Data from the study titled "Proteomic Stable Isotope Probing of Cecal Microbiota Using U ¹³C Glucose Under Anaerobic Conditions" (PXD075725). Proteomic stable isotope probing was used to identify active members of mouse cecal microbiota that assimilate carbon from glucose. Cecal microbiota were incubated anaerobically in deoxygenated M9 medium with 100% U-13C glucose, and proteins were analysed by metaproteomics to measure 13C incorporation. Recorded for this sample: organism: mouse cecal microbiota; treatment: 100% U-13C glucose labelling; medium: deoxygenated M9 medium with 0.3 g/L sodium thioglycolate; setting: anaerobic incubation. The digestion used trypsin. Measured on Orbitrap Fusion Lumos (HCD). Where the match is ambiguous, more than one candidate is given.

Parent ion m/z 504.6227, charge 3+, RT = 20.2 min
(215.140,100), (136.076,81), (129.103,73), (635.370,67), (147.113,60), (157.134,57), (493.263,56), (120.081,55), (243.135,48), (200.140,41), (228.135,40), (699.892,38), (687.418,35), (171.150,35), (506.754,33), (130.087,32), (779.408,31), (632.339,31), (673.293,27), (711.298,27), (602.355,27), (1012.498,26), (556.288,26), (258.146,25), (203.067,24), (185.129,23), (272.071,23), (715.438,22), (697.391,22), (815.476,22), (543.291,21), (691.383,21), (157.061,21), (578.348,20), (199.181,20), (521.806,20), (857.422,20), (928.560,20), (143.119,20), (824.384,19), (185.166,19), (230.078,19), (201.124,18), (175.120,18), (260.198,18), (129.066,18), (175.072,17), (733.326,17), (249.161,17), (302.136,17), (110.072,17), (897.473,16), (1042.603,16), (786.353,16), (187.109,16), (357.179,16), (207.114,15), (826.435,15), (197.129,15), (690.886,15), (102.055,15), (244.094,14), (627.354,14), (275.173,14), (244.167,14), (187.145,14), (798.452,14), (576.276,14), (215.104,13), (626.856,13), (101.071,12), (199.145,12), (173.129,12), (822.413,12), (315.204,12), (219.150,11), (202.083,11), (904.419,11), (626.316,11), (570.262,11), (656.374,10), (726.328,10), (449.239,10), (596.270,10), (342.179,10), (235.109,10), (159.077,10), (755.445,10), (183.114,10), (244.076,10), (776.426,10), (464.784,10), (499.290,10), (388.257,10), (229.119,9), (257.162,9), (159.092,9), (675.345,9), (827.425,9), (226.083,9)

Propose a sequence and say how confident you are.
- LENLNLQGNKIQK (prob. 99%)

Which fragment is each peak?
imm Q = 101.071, imm E = 102.055, y1-H2O = 129.103, y1-NH3 = 130.087, y1 = 147.113, a2 = 215.140, b2 = 243.135, y2-H2O = 257.162, y2-NH3 = 258.146, y2 = 275.173, int NLN = 342.179, b3 = 357.179, y3 = 388.257, y8++ = 464.784, y9++ = 521.806, y10++ = 578.348, y11-NH3++ = 626.856, y11-NH3++ isotope = 627.354, y11++ = 635.370, y6 = 687.418, y12-H2O++ = 690.886, y12-NH3++ = 691.383, b6 = 697.391, y12++ = 699.892, y7-NH3 = 798.452, y7 = 815.476, y8 = 928.560, y9 = 1042.603

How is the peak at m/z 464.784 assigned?
The m/z 464.784 peak is y8++, meaning the last 8 residues (LQGNKIQK), charge 2+.